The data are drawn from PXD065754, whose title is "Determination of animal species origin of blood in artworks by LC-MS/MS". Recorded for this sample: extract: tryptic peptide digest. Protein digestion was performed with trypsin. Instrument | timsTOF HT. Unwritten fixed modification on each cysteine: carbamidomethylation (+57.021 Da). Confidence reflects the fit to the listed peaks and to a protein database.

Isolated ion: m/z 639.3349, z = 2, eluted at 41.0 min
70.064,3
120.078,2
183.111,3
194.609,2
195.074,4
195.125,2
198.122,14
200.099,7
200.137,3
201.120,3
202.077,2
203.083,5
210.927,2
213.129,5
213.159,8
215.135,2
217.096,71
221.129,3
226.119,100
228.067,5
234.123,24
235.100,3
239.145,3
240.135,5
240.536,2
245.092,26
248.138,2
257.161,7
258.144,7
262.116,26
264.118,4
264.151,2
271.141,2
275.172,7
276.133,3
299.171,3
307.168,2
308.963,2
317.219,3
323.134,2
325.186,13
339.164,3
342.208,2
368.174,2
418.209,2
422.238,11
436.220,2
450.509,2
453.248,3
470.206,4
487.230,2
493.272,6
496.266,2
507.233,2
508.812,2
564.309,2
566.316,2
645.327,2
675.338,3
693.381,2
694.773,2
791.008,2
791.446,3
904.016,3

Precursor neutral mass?
1276.655 Da [(m/z − 1.00728) × 2].

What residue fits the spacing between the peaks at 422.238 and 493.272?
Between the peaks lies a gap of 71.034, matching alanine (A), for which the residue mass is 71.037.

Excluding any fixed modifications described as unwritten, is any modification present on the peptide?
No.

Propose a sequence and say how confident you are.
#1 FNPQVQAAFQK: 0.99

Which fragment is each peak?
[(275.172, "y2"), (422.238, "y3"), (493.272, "y4"), (564.309, "y5"), (791.446, "y7"), (262.116, "b2"), (487.230, "b4"), (257.161, "y2-H2O"), (258.144, "y2-NH3"), (675.338, "y6-NH3"), (245.092, "b2-NH3"), (470.206, "b4-NH3"), (234.123, "a2"), (271.141, "int QAA"), (299.171, "int VQA"), (325.186, "int PQV"), (418.209, "int QAAF"), (70.064, "imm. P"), (120.078, "imm. F")]

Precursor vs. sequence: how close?
The computed m/z is 639.3355; the error is therefore -0.9 ppm.